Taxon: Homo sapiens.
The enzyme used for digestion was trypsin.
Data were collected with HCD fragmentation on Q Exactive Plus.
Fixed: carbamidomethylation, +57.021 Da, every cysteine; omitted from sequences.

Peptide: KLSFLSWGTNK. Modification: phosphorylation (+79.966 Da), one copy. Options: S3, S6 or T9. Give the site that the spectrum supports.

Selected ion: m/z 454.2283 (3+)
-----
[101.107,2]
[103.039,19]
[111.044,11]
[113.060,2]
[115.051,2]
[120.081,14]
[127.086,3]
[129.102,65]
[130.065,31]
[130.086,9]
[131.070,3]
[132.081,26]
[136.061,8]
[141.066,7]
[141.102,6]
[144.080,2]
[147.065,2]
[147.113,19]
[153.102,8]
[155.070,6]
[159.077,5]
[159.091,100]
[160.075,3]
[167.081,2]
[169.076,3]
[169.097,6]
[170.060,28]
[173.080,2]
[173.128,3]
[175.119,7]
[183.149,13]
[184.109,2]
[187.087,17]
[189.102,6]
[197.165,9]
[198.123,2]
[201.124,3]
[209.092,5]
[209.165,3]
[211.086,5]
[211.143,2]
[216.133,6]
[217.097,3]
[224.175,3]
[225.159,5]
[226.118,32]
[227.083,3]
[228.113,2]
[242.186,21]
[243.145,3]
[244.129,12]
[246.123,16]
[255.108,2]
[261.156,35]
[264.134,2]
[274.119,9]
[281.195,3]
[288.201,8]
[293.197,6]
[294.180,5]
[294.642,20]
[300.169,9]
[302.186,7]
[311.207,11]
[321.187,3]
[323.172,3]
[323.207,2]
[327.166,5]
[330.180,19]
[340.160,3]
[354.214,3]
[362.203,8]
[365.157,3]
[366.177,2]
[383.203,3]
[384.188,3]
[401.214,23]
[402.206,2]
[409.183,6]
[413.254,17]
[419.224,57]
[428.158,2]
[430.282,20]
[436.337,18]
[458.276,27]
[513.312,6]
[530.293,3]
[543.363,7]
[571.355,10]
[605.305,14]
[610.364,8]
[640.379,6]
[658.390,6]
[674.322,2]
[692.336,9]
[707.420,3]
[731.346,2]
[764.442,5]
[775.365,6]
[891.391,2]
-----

site: S3 | peptide: KLS[Phospho]FLSWGTNK. Ion evidence (b3 at 409.183 and y6 at 692.336) fits S3, not S6. The signal assigned to y4 at 419.224, y5 at 605.305 and y6 at 692.336 is compatible with S3 and not with T9.

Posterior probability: 0.99
Interpreted peaks: {"y1": 147.113, "y2": 261.156, "y3": 362.203, "y4": 419.224, "y5": 605.305, "y6": 692.336, "b2": 242.186, "b3": 409.183, "y1-H2O": 129.102, "y1-NH3": 130.086, "y2-H2O": 243.145, "y2-NH3": 244.129, "y4-H2O": 401.214, "y5-NH3^2+": 294.642, "y6-H2O": 674.322, "b2-H2O": 224.175, "b2-NH3": 225.159, "b3-H3PO4": 311.207, "b4-H3PO4": 458.276, "b5-H3PO4": 571.355, "b6-H3PO4": 658.390, "a1": 101.107, "internal-GT-H2O": 141.066, "internal-GT": 159.077, "internal-LS-CO": 173.128, "internal-LS": 201.124, "internal-SW-CO": 246.123, "internal-SW": 274.119, "internal-LS[Phospho]F": 428.158, "immonium F": 120.081, "immonium W": 159.091}